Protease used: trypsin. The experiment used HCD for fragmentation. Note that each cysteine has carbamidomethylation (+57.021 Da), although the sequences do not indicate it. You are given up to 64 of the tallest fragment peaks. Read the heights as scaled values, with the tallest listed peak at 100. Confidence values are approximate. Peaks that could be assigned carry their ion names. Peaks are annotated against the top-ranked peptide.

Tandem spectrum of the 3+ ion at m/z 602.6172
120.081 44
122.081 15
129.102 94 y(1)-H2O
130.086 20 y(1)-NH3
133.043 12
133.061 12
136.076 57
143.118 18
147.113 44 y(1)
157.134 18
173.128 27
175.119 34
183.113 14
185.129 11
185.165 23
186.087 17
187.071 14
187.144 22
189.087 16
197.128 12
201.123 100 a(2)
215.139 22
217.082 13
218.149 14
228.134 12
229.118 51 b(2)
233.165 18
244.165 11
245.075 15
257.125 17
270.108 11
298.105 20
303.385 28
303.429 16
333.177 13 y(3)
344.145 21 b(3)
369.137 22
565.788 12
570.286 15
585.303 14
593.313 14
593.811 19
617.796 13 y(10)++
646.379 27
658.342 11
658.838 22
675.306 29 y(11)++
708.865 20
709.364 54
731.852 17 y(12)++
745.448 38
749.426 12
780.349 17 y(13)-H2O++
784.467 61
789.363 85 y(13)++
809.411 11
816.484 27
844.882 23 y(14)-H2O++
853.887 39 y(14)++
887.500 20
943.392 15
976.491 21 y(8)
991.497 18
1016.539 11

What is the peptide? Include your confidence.
VEDLDEEEEEKKGEK 99%

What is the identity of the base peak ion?
Ion: a(2). m/z: 201.123. Corresponds to the first 2 residues (VE), charge 1+, minus CO.